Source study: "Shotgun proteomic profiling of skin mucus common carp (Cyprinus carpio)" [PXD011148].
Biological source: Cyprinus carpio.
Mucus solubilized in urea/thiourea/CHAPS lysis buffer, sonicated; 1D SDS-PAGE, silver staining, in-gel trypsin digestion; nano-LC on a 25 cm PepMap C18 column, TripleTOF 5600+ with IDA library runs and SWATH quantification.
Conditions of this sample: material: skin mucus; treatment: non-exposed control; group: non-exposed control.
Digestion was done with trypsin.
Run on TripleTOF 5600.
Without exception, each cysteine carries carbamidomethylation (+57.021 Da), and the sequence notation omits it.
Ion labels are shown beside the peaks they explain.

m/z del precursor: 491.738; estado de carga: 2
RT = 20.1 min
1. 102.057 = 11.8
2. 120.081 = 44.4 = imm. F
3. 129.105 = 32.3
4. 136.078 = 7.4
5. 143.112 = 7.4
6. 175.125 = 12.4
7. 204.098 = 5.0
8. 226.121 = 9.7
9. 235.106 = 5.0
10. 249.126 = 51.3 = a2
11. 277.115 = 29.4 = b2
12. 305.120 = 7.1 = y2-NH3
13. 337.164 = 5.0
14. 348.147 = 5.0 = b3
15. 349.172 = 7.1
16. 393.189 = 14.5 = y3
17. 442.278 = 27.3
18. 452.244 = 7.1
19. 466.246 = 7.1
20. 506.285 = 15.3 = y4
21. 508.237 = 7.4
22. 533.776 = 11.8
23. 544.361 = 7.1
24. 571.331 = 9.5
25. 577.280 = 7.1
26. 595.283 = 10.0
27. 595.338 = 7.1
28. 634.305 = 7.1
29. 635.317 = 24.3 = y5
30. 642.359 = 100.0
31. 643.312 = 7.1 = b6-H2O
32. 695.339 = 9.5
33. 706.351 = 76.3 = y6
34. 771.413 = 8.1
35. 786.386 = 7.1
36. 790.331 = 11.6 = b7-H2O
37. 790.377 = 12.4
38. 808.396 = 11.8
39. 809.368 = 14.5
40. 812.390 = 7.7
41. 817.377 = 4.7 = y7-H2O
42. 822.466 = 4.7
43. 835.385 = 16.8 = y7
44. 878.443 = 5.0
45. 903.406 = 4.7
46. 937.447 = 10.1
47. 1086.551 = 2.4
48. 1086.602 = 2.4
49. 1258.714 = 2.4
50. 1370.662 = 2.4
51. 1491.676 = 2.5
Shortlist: {"FEAELAM(ox)R": 0.99}
Modifications: oxidation on M7
Formula: C42H67N11O14S
Calculated mass: 981.4590 Da
Intensity explained: 42%
Cleavages seen: 5 of 7
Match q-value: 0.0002
Order not fixed by the main ion series: A6-R8